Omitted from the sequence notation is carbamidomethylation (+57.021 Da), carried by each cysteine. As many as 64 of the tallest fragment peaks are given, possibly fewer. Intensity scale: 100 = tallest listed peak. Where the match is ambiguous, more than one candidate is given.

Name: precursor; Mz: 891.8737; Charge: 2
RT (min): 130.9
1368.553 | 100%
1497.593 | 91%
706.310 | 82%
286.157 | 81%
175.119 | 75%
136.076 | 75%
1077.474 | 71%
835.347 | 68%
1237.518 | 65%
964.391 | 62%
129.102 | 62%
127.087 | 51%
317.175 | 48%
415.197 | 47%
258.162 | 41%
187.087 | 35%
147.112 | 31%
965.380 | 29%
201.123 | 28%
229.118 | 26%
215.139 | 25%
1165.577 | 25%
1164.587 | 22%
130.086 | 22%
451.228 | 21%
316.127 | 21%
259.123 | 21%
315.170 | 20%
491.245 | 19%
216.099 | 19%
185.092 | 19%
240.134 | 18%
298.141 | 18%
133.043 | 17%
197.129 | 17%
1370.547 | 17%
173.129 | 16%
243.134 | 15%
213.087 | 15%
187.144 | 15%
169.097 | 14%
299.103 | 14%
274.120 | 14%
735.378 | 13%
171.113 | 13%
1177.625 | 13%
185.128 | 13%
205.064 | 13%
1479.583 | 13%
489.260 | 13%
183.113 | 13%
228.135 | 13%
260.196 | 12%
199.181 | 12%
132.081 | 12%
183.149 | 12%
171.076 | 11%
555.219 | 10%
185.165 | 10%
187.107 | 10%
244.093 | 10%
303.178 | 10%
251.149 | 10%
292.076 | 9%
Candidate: VWEMCIEEGCWQR (99%)
PTMs: only the fixed ones
Chemical formula: C76H111N21O23S3
Theoretical neutral mass: 1781.7324 Da
Peak labels:
1368.553 | 100% [y(10)]
1497.593 | 91% [y(11)]
706.310 | 82% [y(5)]
286.157 | 81% [b(2)]
175.119 | 75% [y(1)]
136.076 | 75% [unassigned]
1077.474 | 71% [y(8)]
835.347 | 68% [y(6)]
1237.518 | 65% [y(9)]
964.391 | 62% [y(7)]
129.102 | 62% [unassigned]
127.087 | 51% [unassigned]
317.175 | 48% [unassigned]
415.197 | 47% [b(3)]
258.162 | 41% [a(2)]
187.087 | 35% [unassigned]
147.112 | 31% [unassigned]
965.380 | 29% [unassigned]
201.123 | 28% [unassigned]
229.118 | 26% [unassigned]
215.139 | 25% [IE-CO internal]
1165.577 | 25% [unassigned]
1164.587 | 22% [unassigned]
130.086 | 22% [unassigned]
451.228 | 21% [unassigned]
316.127 | 21% [WE internal]
259.123 | 21% [unassigned]
315.170 | 20% [unassigned]
491.245 | 19% [unassigned]
216.099 | 19% [unassigned]
185.092 | 19% [unassigned]
240.134 | 18% [unassigned]
298.141 | 18% [unassigned]
133.043 | 17% [imm. C(cam)]
197.129 | 17% [unassigned]
1370.547 | 17% [unassigned]
173.129 | 16% [unassigned]
243.134 | 15% [IE internal]
213.087 | 15% [unassigned]
187.144 | 15% [unassigned]
169.097 | 14% [unassigned]
299.103 | 14% [unassigned]
274.120 | 14% [CI internal]
735.378 | 13% [unassigned]
171.113 | 13% [unassigned]
1177.625 | 13% [unassigned]
185.128 | 13% [unassigned]
205.064 | 13% [unassigned]
1479.583 | 13% [y(11)-H2O]
489.260 | 13% [y(3)]
183.113 | 13% [unassigned]
228.135 | 13% [unassigned]
260.196 | 12% [unassigned]
199.181 | 12% [unassigned]
132.081 | 12% [unassigned]
183.149 | 12% [unassigned]
171.076 | 11% [unassigned]
555.219 | 10% [unassigned]
185.165 | 10% [unassigned]
187.107 | 10% [unassigned]
244.093 | 10% [unassigned]
303.178 | 10% [y(2)]
251.149 | 10% [unassigned]
292.076 | 9% [MC internal]

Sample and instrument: Sample species: Schistosoma mansoni. The proteins had been digested by trypsin.